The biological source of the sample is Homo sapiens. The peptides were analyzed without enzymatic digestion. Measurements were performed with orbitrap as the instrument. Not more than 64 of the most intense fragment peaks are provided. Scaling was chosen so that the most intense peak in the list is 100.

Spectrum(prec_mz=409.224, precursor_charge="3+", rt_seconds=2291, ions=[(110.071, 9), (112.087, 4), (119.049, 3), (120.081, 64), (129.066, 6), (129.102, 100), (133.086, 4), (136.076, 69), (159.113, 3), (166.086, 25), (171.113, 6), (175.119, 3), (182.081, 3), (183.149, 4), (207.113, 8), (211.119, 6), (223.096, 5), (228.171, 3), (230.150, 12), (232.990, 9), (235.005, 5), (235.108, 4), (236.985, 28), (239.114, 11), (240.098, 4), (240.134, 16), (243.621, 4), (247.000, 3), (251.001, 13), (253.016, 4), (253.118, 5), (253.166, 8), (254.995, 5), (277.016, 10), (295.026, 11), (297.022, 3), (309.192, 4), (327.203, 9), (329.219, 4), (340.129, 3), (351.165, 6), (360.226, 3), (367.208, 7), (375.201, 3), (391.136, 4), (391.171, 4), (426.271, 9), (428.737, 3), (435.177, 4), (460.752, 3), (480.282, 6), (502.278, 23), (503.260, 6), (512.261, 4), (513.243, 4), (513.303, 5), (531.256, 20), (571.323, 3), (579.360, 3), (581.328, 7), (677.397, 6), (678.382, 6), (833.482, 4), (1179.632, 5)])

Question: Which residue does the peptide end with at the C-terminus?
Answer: That is phenylalanine (F).

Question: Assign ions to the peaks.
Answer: {"imm. F": 120.081, "imm. Y": 136.076, "y1": 166.086, "y2-H2O": 235.108, "b2-H2O": 239.114, "b2-NH3": 240.098, "y2": 253.118, "internal-PTK-H2O": 309.192, "internal-PTK": 327.203, "internal-TKV": 329.219, "b3-H2O": 367.208, "internal-PTKV": 426.271, "b7-H2O++": 428.737, "y4": 480.282, "internal-PTKVS": 513.303, "b4-NH3": 531.256, "y5": 581.328, "y6": 678.382}

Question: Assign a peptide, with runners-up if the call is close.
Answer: QQKYPTKVSF
Assignment confidence: secure, 99%
Not ruled out: -